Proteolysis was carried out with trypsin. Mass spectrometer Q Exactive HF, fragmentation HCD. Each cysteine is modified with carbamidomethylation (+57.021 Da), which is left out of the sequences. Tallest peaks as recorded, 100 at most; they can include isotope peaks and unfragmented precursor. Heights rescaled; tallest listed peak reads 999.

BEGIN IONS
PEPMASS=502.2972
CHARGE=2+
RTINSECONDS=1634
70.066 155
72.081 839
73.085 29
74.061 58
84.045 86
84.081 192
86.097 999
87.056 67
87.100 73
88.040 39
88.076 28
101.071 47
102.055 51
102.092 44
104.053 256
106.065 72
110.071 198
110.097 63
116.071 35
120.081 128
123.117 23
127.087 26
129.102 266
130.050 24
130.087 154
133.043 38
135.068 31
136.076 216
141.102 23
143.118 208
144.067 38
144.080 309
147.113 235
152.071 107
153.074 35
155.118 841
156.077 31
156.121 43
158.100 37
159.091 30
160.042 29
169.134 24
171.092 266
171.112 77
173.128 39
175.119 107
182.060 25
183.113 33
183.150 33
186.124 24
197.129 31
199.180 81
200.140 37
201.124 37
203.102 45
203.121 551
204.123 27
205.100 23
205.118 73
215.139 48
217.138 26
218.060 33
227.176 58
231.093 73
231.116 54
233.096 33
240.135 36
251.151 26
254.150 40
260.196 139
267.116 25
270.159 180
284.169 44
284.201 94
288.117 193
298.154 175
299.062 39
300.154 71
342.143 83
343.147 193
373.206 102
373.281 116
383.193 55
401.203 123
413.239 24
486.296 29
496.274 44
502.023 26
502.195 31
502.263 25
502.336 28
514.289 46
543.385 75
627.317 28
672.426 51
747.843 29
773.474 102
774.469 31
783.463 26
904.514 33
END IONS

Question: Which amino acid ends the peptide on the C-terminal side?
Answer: That is lysine (K).

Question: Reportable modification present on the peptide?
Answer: No.

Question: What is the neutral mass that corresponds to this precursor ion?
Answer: Take the m/z, subtract 1.00728, multiply what remains by 2, and you get 1002.580 Da.

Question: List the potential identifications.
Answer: VMTEGILLK, 99%

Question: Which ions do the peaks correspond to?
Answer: immonium L/I (86.097), immonium V (72.081), a(2) (203.121), y(1)-H2O (129.102), immonium M (104.053), y(1) (147.113), TEG internal (288.117), immonium K-NH3 (84.081), y(1)-NH3 (130.087), y(2) (260.196), TEGI internal (401.203), y(3) (373.281), y(7) (773.474), immonium E-H2O (84.045), y(5) (543.385), immonium L/I 13C (87.100), EGI internal (300.154), immonium T (74.061), b(2) (231.116), immonium E (102.055), y(6) (672.426), y(8) (904.514), immonium V 13C (73.085), a(2) 13C (204.123), EGIL internal (413.239)

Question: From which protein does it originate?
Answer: ATP-dependent RNA helicase DHR1, putative (PF3D7_1302700, Q8IET8), residues 552 to 560.

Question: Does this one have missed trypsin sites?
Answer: No site was missed.

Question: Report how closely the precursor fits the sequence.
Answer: With a calculated m/z of 502.2965, the error comes to +1.5 ppm.

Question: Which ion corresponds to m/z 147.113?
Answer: For m/z 147.113, the assignment is y(1): the last residue (K), charge 1+.